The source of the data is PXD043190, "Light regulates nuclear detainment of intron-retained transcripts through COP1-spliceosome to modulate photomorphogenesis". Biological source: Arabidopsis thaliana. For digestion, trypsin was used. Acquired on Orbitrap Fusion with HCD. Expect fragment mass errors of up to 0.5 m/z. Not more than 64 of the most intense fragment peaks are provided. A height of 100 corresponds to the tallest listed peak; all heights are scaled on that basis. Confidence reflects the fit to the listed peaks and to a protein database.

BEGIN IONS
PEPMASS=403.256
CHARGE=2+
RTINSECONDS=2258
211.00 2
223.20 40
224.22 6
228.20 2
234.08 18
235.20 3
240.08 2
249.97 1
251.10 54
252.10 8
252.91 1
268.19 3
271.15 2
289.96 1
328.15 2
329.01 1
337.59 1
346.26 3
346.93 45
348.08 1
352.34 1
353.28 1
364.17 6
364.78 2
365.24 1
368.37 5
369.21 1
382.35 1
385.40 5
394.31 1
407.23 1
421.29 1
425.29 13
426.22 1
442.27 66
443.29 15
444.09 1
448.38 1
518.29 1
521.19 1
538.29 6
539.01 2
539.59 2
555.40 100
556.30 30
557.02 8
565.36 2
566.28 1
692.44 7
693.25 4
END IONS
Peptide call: IHIGPLR
Confidence in the match: 99%
Next best: none
PTMs: none; Molecular formula: C37H64N12O8; Explained intensity: 85%; Measured neutral mass: 804.497 Da; Residues whose order the peaks leave open: P5-R7
Peaks accounted for: 223.20 a2, 234.08 b2-NH3, 251.10 b2, 271.15 y2-NH3, 346.26 b3-H2O, 346.93 y6^2, 364.17 b3, 385.40 y3, 425.29 y4-NH3, 426.22 y4-NH3 13C, 442.27 y4, 443.29 y4 13C, 538.29 y5-NH3, 555.40 y5, 556.30 y5 13C, 692.44 y6, 693.25 y6 13C